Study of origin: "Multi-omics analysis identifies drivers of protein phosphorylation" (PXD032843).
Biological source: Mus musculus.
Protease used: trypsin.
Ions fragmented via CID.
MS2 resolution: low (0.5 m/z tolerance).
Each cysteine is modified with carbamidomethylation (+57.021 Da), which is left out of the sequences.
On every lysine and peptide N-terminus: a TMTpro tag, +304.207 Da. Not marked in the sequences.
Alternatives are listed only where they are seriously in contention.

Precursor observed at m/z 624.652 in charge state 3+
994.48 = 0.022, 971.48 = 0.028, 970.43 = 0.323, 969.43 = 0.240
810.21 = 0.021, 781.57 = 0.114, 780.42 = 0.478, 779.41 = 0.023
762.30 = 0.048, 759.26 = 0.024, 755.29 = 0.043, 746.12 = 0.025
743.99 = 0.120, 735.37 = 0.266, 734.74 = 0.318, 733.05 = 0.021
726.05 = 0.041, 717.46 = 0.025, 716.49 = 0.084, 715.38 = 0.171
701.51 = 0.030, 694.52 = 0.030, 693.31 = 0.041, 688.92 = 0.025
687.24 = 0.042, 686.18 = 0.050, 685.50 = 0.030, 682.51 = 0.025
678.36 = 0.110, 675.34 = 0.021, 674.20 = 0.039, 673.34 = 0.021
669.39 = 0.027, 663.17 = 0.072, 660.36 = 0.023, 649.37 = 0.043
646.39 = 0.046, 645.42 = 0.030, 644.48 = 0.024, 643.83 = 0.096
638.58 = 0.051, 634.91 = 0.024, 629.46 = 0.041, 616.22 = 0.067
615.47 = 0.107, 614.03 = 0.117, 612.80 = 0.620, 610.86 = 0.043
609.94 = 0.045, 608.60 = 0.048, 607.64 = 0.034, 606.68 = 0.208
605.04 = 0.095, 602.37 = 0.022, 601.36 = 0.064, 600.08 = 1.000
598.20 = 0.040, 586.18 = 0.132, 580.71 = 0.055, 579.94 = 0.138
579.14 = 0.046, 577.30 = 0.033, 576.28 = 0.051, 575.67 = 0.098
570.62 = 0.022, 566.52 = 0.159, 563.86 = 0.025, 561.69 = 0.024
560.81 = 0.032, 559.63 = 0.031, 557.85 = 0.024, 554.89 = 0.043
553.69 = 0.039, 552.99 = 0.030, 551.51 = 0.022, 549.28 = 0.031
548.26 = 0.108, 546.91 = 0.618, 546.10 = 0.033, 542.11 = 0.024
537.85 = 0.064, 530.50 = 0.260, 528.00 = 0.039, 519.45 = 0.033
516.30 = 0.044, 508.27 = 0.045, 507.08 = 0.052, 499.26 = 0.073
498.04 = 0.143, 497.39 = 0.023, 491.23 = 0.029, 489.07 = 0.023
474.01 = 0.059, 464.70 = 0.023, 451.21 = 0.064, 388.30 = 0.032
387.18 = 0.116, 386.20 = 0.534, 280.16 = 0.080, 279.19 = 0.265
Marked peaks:
* 386.20 = y4
* 387.18 = y4 isotope
* 498.04 = y10-H3PO4++ or y9++
* 530.50 = b8-H3PO4++
* 546.91 = y10++
* 586.18 = y6
* 643.83 = b9++
* 678.36 = b10-H2O++
* 693.31 = b4
* 715.38 = y7
* 716.49 = y7 isotope
* 734.74 = b11-H2O++
* 743.99 = b11++
* 780.42 = b5
* 781.57 = b5 isotope
* 994.48 = y10-H3PO4
Top hit: TISSSPS(+79.97)IESLPGGR
Confidence: 90%
Other contenders: TISSS(+79.97)PSIESLPGGR 5%
Positional isomers that this scan does not fully resolve.
Elemental formula: C70[13C]7H132N19[15N]2O30P
Explained intensity: 35%
Cleavages seen: 5 of 14
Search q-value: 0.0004
Taxon: Mus musculus